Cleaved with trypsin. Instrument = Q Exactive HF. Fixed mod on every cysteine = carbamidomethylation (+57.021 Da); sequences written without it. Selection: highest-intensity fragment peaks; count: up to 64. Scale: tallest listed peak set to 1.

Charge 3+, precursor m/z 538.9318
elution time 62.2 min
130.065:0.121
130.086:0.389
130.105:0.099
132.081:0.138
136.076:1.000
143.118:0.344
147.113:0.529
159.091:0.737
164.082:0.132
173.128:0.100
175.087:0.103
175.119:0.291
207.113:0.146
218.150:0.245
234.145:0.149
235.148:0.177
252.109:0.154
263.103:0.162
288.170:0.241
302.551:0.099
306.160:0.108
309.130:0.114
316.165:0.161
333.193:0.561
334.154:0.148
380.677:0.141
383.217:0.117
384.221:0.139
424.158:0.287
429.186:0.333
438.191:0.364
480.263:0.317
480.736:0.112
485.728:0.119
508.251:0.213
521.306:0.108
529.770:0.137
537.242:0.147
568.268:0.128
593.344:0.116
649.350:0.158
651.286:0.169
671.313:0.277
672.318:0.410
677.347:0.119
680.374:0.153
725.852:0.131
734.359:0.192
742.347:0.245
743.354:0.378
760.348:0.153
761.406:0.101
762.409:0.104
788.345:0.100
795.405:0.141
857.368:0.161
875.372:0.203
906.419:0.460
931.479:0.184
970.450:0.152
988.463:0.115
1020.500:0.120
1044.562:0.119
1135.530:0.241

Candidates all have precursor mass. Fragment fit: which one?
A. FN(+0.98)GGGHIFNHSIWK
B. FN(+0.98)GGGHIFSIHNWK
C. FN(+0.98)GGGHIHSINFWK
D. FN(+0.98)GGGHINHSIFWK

D

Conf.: high
Annotated peaks: y1 at 147.113, y2 at 333.193, y3 at 480.263, y4 at 593.344, y5 at 680.374, y7 at 931.479, y8 at 1044.562, y13^2 at 734.359, b2 at 263.103, b11 at 1135.530, b11^2 at 568.268, y1-NH3 at 130.086, y2-NH3 at 316.165, y13-NH3^2 at 725.852, GGH internal at 252.109, GGGH internal at 309.130, immonium W at 159.091